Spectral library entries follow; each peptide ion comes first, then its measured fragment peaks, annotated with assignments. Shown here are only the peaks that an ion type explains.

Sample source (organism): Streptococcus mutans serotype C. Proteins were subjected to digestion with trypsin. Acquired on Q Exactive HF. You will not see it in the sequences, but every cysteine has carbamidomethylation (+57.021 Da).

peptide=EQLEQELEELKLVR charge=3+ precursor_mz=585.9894
175.119 <44> y1
215.139 <26> int(LE-CO)
230.113 <10> a2
240.098 <100> b2-H2O
241.081 <10> b2-NH3
243.133 <30> int(LE)
258.109 <33> b2
274.187 <20> y2
353.183 <19> b3-H2O
371.190 <10> b3
387.270 <35> y3
482.224 <9> b4-H2O
500.314 <18> y8++
515.365 <28> y4
564.835 <10> y9++
620.353 <55> y10-NH3++
628.453 <32> y5
684.381 <23> y11-H2O++
757.493 <50> y6
886.536 <56> y7
999.610 <40> y8
1128.652 <26> y9
ID confidence: confident, 99%